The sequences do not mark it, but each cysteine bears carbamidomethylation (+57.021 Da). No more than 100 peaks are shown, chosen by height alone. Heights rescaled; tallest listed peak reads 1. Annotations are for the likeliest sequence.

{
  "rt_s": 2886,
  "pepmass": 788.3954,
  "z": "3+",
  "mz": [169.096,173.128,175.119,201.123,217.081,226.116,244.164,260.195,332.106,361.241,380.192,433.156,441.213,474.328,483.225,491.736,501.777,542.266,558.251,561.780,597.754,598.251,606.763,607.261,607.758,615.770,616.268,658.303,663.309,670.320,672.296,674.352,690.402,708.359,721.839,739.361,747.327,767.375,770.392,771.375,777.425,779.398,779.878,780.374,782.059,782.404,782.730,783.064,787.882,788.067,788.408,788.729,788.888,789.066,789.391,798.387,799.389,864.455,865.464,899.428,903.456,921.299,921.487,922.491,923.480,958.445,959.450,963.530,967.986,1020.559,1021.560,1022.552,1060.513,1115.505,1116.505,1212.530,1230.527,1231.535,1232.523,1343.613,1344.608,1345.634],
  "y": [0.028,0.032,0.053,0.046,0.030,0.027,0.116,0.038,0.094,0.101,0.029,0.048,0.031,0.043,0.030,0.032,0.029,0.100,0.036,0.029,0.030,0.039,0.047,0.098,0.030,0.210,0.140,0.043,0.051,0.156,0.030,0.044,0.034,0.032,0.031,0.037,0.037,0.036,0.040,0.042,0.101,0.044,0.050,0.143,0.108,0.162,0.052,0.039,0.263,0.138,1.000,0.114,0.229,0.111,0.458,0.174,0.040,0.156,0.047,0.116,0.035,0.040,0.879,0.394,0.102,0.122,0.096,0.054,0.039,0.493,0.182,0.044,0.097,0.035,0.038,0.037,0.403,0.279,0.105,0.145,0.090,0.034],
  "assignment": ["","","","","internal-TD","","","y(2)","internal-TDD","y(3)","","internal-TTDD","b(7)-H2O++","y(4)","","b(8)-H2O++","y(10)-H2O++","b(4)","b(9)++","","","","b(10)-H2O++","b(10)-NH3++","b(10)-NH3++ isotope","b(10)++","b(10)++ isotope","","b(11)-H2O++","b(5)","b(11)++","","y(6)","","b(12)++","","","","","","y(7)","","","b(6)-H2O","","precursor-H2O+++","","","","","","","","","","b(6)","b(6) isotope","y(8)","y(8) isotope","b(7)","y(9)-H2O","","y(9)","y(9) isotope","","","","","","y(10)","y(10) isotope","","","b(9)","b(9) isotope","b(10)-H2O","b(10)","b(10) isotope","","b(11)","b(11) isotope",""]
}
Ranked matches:
1. ERQQQQTTDDIVGSSSEITLK, almost certain, 99%
Molecular formula: C96H163N29O40
Theoretical neutral mass: 2362.1612 Da
Mass error: +1.3 ppm
Cleavages seen: 14 of 20
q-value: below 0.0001
Residues the ladder does not order: E1-Q4, T8-D9, S16-E17, L20-K21

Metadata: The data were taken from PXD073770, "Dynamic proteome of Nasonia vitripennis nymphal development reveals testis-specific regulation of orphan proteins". The sample was prepared from Nasonia vitripennis. The protease used was trypsin. Mass spectrometer used: Q Exactive HF.